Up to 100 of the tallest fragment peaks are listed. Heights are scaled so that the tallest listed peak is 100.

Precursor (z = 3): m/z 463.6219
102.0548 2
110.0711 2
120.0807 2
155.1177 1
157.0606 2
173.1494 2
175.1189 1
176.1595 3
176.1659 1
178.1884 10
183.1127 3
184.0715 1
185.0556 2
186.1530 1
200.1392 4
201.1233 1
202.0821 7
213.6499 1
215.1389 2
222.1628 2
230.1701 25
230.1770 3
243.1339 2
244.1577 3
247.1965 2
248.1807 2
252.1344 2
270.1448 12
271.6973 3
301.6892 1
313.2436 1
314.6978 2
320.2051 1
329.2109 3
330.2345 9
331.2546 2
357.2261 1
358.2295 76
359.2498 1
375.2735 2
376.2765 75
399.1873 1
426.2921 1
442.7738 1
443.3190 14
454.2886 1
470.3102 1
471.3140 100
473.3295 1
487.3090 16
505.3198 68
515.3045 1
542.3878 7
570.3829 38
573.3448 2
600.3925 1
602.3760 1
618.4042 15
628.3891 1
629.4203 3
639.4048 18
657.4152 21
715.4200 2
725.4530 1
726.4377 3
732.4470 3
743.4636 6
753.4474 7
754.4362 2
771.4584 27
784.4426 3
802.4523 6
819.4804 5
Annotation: imm(E) 102.0548, internal SN-18 184.0715, internal SN 202.0821, internal LE-28 215.1389, intact tag 230.1701, internal LE 243.1339, y2-18(2+) 244.1577, a1 330.2345, b1 358.2295, y1-17 359.2498, y1 376.2765, a2 443.3190, b2-17 454.2886, b2 471.3140, y2-18 487.3090, y2 505.3198, a3 542.3878, b3 570.3829, y3-18 600.3925, y3 618.4042, a4 629.4203, b4-18 639.4048, b4 657.4152, y4-17 715.4200, y4 732.4470, a5 743.4636, b5-18 753.4474, b5-17 754.4362, b5 771.4584, y5-17 802.4523, y5 819.4804
Best candidate: [TMT6plex]-QLVSNLEK[TMT6plex] 0.99
Backbone bonds with an ion: 7 of 7
Neutral mass: 1387.844 Da

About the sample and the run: Sample from Homo sapiens. Micro-dissected arteriolar rings lysed in urea/thiourea/CHAPS buffer, FASP tryptic digestion, TMT 10-plex labelling, pooled, high-pH reverse-phase offline fractionation, low-pH nano-LC-MS/MS with data-dependent top-15 HCD on Orbitrap. Proteins were cut into peptides with trypsin. Spectra from Q Exactive, fragmentation method HCD.